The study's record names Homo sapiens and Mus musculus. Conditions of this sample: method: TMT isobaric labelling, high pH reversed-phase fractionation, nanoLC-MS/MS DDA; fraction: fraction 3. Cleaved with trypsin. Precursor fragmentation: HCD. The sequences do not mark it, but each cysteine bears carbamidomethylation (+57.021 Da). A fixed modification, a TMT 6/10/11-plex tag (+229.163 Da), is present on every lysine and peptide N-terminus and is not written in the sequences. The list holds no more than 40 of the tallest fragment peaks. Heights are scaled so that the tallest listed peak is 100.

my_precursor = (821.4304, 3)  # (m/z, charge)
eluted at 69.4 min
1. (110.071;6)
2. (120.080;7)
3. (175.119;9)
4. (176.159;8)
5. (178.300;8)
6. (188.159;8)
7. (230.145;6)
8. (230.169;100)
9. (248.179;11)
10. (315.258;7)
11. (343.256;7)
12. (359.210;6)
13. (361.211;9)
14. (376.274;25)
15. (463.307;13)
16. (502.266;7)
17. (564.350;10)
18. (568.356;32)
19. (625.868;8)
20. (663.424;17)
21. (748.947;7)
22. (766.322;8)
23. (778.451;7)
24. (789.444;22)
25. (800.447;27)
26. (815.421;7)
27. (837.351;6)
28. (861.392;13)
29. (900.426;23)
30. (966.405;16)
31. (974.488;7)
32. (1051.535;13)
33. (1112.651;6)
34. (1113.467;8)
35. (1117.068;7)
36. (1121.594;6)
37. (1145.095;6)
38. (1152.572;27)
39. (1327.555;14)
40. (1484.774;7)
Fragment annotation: 230.169: intact tag, 568.356: y6(2+), 376.274: y1, 900.426: b12(2+), 663.424: y4, 966.405: b7, 1327.555: b10, 463.307: y2, 1051.535: y15(2+), 564.350: y3, 361.211: b1, 1113.467: b8, 766.322: b5, 625.868: y7(2+), 120.080: imm F, 778.451: y5, 815.421: precursor-H2O(3+), 748.947: y9(2+), 837.351: b6
Suggested sequence: MGCGMAEFVDKDVTSK - firm
Chemical formula: C97[13C]12H179N22[15N]3O32S3
Monoisotopic mass: 2461.2624 Da
Explained intensity: 61%
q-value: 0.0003
Stretches of unproven order: G2-M5